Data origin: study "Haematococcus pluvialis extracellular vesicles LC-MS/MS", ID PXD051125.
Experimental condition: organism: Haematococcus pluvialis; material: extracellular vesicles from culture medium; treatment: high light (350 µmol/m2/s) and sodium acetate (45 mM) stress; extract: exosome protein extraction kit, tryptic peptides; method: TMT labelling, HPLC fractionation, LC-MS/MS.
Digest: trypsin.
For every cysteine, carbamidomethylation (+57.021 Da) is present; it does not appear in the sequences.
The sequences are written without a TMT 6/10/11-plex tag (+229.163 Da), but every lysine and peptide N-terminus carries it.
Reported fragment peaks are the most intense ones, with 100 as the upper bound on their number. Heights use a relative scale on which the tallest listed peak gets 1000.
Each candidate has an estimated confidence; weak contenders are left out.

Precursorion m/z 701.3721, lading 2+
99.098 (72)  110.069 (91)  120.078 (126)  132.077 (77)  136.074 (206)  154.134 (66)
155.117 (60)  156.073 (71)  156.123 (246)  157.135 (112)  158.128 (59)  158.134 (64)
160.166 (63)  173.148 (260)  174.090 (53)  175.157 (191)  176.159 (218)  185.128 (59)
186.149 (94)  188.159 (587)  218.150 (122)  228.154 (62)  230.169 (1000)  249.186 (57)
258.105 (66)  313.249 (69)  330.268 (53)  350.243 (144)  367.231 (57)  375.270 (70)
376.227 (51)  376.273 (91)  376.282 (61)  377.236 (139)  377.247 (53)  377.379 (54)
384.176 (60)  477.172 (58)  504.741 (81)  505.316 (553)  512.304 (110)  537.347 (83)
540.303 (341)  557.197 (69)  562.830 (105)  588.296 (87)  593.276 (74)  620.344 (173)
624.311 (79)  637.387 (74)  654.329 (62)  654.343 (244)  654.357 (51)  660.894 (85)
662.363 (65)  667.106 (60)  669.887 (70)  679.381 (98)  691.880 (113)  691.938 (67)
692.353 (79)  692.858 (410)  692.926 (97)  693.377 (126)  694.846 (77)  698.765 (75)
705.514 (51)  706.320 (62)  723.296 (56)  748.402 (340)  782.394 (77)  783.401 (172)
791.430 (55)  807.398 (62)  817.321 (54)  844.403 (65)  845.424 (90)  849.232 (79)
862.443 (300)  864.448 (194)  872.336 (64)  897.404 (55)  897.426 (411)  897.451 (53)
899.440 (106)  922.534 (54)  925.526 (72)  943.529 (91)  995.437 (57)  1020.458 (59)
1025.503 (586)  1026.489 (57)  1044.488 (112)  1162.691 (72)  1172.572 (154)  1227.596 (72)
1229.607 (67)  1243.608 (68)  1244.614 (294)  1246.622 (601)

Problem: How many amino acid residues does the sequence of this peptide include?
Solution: Number of residues: 7.

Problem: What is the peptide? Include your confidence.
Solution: {"FYNQDEK": "99%"}

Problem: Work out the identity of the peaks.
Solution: 120.078 imm(F), 136.074 imm(Y), 230.169 intact tag, 376.273 y1, 377.236 b1, 504.741 y6-17^2+, 505.316 y2, 512.304 a2, 540.303 b2, 620.344 y3, 654.343 b3, 692.858 precursor-17^2+, 748.402 y4, 782.394 b4, 845.424 y5-17, 862.443 y5, 897.426 b5, 1025.503 y6

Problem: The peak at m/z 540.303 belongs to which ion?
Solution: Peak at m/z 540.303, assigned b2: the first 2 residues (FY), charge 1+.

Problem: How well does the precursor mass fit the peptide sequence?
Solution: m/z calculated: 701.3744. Resulting error: -3.2 ppm.

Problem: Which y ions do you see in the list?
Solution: y1, y2, y3, y4, y5 and y6.